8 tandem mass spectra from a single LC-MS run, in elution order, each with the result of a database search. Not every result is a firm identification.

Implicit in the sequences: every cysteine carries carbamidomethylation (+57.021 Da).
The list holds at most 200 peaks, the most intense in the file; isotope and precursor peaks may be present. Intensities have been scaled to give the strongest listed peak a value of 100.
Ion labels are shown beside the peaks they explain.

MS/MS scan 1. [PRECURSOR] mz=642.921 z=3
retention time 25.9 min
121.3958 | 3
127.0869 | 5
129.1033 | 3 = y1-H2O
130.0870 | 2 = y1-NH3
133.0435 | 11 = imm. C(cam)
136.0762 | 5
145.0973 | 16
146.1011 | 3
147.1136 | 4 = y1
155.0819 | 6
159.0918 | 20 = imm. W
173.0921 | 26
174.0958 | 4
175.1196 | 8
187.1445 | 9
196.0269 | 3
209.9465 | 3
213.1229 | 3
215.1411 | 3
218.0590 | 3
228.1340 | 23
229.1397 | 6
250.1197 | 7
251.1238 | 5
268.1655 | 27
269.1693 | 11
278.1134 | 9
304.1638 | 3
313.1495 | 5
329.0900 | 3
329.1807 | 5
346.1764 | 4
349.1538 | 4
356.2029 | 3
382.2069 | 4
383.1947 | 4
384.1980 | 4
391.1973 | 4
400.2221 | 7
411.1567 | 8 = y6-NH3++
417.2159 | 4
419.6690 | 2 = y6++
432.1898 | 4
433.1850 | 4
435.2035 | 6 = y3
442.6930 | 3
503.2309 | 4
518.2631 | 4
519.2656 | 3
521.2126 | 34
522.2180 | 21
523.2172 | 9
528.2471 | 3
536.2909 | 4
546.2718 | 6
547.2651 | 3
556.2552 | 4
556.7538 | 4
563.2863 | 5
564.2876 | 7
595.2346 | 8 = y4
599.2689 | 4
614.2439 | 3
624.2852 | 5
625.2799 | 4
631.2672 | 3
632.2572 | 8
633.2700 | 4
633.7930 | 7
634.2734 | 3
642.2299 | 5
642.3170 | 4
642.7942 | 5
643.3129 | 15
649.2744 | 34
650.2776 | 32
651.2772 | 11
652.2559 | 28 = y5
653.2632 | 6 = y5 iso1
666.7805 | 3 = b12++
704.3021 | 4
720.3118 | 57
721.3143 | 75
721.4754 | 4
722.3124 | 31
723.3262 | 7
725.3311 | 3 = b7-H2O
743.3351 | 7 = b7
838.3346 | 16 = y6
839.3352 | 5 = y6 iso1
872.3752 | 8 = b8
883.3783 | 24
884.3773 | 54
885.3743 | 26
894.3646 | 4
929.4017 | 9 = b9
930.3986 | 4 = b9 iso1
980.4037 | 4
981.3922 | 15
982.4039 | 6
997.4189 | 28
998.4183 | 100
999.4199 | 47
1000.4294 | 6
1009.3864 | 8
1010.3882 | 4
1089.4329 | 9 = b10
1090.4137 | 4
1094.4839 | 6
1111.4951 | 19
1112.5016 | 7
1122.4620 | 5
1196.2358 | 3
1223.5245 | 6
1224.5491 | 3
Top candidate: DERPTGSEGCWGCCQK (prob. 0.90)

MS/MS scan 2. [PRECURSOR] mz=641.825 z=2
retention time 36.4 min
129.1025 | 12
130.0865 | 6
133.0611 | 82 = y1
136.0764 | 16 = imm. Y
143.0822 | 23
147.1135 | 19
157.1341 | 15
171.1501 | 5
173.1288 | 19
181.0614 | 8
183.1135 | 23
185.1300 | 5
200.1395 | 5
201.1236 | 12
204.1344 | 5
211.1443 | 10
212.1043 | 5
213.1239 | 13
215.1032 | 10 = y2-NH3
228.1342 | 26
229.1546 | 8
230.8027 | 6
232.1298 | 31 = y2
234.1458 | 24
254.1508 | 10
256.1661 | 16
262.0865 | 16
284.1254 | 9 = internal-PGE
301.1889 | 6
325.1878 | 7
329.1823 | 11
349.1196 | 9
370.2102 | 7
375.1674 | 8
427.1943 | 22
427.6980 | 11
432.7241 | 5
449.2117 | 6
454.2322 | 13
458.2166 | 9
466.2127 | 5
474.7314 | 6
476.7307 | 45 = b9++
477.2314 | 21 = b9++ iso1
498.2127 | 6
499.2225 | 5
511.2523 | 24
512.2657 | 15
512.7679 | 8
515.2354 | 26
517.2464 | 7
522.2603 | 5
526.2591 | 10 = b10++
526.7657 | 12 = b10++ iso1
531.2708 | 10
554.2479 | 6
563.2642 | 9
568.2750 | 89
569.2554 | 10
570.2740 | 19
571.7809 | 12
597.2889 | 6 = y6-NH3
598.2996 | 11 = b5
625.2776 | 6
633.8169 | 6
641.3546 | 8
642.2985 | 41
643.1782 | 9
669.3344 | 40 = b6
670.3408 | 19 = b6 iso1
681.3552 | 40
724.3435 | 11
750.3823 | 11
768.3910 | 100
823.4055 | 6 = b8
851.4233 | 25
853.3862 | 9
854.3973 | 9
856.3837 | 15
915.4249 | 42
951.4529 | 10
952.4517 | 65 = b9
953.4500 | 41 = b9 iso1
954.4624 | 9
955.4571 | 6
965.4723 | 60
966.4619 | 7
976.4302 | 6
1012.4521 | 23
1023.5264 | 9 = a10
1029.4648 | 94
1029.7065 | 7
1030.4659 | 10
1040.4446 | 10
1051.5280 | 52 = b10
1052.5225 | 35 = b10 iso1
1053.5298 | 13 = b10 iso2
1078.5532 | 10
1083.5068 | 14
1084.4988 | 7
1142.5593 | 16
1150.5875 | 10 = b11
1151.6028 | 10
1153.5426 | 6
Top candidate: VPTYHAPGEVVN (prob. 0.85) or VTPYHAPGEVVN (prob. 0.15)
The peaks leave doubt about the order of one residue pair.

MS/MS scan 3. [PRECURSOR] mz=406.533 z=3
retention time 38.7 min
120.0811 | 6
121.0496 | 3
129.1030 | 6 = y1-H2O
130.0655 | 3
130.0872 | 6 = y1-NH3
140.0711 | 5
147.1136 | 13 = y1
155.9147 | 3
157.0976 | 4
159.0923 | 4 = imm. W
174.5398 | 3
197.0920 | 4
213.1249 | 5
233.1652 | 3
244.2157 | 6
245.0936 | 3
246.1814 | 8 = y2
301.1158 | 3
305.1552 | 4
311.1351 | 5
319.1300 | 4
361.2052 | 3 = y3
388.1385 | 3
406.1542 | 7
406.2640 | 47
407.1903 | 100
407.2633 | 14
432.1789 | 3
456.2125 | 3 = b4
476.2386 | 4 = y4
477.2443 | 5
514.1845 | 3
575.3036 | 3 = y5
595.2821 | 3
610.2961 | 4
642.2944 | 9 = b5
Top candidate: KPDDWVDDVK picked at isotope +1 (prob. 0.99)

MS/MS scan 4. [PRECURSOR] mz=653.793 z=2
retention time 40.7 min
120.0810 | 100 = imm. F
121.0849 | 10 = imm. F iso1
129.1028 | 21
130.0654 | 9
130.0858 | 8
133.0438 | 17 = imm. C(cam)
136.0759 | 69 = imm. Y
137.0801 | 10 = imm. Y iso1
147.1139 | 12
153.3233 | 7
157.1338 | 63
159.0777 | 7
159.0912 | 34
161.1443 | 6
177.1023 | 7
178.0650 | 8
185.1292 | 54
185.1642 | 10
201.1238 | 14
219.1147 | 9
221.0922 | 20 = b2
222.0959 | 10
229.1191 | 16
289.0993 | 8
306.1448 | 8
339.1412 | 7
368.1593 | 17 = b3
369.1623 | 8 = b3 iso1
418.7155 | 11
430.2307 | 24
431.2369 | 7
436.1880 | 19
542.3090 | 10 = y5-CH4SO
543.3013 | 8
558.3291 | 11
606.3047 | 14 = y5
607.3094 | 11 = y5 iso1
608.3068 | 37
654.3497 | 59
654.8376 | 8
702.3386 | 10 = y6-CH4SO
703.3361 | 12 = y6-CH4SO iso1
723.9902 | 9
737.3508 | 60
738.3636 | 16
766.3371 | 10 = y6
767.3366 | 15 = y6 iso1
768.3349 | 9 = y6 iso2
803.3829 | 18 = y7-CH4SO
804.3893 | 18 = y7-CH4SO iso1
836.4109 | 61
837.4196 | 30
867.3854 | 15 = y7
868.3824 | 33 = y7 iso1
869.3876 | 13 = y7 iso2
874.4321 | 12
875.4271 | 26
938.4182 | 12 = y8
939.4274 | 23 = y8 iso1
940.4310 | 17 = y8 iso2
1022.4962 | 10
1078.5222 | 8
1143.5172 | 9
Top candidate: YGFATCGNLM(ox)R picked at isotope +1 (prob. 0.80) or other (prob. 0.20)

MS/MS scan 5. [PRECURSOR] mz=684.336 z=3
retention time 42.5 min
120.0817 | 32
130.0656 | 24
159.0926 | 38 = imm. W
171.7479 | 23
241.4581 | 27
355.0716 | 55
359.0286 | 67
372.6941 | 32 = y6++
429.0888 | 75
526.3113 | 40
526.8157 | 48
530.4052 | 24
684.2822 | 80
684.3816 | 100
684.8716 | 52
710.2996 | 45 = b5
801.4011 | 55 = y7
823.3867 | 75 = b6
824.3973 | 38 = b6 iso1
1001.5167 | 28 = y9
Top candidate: WHRDDIPETVGPEEELK picked at isotope +1 (prob. 0.90)

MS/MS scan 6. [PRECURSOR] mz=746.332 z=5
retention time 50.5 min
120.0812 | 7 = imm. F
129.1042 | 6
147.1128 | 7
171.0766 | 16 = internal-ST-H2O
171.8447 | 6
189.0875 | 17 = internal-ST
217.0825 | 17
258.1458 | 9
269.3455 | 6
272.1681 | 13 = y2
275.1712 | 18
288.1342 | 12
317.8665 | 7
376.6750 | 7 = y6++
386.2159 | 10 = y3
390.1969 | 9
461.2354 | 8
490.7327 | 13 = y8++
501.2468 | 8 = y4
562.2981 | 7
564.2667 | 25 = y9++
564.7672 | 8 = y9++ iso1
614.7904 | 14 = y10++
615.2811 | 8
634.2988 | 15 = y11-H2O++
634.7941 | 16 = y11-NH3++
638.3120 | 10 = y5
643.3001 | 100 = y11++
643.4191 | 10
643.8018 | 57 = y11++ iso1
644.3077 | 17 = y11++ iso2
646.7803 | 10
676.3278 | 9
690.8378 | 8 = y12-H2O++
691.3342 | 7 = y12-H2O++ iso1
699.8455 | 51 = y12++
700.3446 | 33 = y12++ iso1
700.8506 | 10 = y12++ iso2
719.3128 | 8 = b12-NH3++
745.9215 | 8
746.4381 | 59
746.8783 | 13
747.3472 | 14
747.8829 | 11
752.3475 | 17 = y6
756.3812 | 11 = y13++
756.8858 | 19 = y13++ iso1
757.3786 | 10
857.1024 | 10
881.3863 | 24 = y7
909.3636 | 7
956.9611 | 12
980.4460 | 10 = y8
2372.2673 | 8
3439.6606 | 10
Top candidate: MDDLYNM(ox)INTVKSDCPDSTLLGTFVENHDNPR (prob. 0.65) or M(ox)DDLYNMINTVKSDCPDSTLLGTFVENHDNPR (prob. 0.25)
The site of the modification is ambiguous.

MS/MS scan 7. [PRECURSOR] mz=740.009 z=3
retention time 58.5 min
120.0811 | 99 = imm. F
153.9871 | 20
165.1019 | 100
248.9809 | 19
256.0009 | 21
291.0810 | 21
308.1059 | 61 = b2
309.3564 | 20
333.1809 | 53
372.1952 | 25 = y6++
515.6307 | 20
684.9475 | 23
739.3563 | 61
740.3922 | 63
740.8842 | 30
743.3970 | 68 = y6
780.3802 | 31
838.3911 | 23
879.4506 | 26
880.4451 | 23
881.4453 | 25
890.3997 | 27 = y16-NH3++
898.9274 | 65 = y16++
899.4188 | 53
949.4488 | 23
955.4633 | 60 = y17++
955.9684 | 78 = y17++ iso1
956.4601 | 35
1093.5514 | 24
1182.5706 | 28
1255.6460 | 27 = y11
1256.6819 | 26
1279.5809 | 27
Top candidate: FCLSDDSHGLDQVGLNFHR picked at isotope +1 (prob. 0.60) or other (prob. 0.40)

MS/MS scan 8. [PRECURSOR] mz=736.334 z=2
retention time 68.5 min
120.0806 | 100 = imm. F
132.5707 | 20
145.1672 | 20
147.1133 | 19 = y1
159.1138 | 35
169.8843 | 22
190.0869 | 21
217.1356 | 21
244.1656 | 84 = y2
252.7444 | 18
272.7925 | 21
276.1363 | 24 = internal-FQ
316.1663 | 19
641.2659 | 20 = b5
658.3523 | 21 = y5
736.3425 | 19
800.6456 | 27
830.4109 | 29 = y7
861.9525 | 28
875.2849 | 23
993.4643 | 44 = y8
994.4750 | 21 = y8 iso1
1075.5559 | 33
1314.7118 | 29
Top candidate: DSFQYGDWLDPK picked at isotope +1 (prob. 0.85) or other (prob. 0.15)

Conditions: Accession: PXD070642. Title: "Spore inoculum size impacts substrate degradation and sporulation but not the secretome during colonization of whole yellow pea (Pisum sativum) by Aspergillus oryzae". Species in the dataset: Lathyrus oleraceus and Aspergillus oryzae RIB40. The study asks how spore inoculum size affects solid-state fermentation of whole yellow pea by Aspergillus oryzae, grown for 7 days. Aqueous extracts of colonized peas from different inoculum sizes were compared by secretome proteomics, alongside enzyme assays, colonization, biomass loss and sporulation. Experimental condition: material: aqueous extract of colonized pea; time: 7 days; medium: whole yellow pea (solid-state fermentation). The sample was digested using trypsin. The mass spectrometer used for acquisition was Orbitrap Exploris 480.